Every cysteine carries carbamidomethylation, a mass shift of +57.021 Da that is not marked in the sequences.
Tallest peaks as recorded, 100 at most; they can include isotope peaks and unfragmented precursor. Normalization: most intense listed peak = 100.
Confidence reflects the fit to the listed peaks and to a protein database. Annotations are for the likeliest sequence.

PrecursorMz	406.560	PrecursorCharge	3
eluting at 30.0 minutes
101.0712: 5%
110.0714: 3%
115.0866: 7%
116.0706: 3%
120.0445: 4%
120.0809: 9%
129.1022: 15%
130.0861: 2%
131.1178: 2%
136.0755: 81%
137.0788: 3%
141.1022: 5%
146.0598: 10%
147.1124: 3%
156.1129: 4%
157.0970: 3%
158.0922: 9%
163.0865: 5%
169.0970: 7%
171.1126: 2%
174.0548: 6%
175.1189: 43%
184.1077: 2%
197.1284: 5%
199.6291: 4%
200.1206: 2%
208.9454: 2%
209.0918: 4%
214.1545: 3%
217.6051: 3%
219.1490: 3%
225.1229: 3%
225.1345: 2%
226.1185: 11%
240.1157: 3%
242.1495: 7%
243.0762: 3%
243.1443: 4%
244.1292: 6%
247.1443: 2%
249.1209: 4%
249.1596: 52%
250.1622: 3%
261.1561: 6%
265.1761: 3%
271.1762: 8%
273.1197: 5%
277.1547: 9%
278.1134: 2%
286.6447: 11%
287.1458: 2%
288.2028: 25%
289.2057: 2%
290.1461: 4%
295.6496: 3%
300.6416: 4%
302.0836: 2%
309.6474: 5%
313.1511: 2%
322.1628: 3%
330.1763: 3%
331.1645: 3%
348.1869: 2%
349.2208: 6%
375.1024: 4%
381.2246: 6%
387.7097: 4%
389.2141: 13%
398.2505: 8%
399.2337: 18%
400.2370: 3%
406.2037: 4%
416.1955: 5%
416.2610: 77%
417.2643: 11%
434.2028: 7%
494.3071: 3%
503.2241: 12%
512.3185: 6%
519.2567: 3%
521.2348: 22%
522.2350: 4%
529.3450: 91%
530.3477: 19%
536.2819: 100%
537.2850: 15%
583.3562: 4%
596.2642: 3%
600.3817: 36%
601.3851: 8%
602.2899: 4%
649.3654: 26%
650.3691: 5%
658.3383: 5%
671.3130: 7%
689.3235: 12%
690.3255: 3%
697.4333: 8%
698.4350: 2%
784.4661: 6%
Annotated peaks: 175.1189 y1 +R | 288.2028 y2 +I | 416.2610 y3 +Q | 529.3450 y4 +L | 265.1761 y4^2+ | 600.3817 y5 +A | 697.4333 y6 +P | 349.2208 y6^2+ | 784.4661 y7 +S | 244.1292 b2 +DK | 434.2028 b3 +W[Trp->Kynurenin] | 217.6051 b3^2+ | 521.2348 b4 +S | 309.6474 b5^2+ +P | 689.3235 b6 +A | 158.0922 y1-NH3 | 271.1762 y2-NH3 | 398.2505 y3-H2O | 399.2337 y3-NH3 | 200.1206 y3-NH3^2+ | 512.3185 y4-NH3 | 583.3562 y5-NH3 | 226.1185 b2-H2O | 416.1955 b3-H2O | 209.0918 b3-NH3^2+ | 503.2241 b4-H2O | 300.6416 b5-H2O^2+ | 671.3130 b6-H2O | 141.1022 int PA-CO | 169.0970 int PA | 214.1545 int LQ-CO | 242.1495 int LQ | 278.1134 int W[Trp->Kynurenin]S | 101.0712 Imm-Q | 289.2057 y2 iso1 | 400.2370 y3-NH3 iso1 | 417.2643 y3 iso1 | 522.2350 b4 iso1 | 530.3477 y4 iso1 | 601.3851 y5 iso1 | 690.3255 b6 iso1 | 698.4350 y6 iso1
Candidates:
  DKW[Trp->Kynurenin]SPALQIR [0.90]
Molecular formula: C54H88N16O16
Backbone bonds with an ion: 8 of 9
Neutral mass: 1216.658 Da
Residues the ladder does not order: D1-K2

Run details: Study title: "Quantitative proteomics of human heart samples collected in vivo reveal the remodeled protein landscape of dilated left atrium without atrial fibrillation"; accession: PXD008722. This one is from Homo sapiens. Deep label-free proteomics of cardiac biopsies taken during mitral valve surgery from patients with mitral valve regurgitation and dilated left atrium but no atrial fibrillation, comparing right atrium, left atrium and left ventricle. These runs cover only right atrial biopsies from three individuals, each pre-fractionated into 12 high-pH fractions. The protease here was trypsin. MS/MS on Q Exactive, fragmentation by HCD.